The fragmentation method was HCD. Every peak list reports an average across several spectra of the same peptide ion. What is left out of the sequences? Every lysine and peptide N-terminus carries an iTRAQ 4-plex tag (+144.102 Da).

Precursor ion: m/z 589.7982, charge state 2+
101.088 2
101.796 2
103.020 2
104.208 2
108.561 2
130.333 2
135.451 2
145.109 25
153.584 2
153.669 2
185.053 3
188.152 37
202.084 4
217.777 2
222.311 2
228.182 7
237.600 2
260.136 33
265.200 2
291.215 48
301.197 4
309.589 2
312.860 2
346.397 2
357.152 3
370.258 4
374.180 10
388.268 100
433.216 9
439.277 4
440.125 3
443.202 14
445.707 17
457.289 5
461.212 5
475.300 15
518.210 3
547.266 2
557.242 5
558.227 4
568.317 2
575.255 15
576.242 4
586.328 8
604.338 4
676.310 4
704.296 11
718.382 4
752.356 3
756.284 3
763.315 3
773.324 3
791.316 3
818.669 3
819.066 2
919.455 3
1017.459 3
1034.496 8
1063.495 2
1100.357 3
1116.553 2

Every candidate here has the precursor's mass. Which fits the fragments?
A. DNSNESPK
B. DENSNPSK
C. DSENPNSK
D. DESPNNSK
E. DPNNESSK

Best fit: A
b and y ion matches: 11 for A, 5 for B, 3 for C, 3 for D and 3 for E.

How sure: high, 99%
Annotation: {"whole tag": 145.109, "internal-NS": 202.084, "b1": 260.136, "y1": 291.215, "b2-NH3": 357.152, "y2-H2O": 370.258, "b2": 374.180, "y2": 388.268, "a3": 433.216, "b3-H2O": 443.202, "y3-H2O": 457.289, "b3": 461.212, "y3": 475.300, "a4": 547.266, "b4-H2O": 557.242, "b4-NH3": 558.227, "b4": 575.255, "y4-H2O": 586.328, "y4": 604.338, "a5": 676.310, "b5": 704.296, "y5": 718.382, "b6-H2O": 773.324, "y7": 919.455}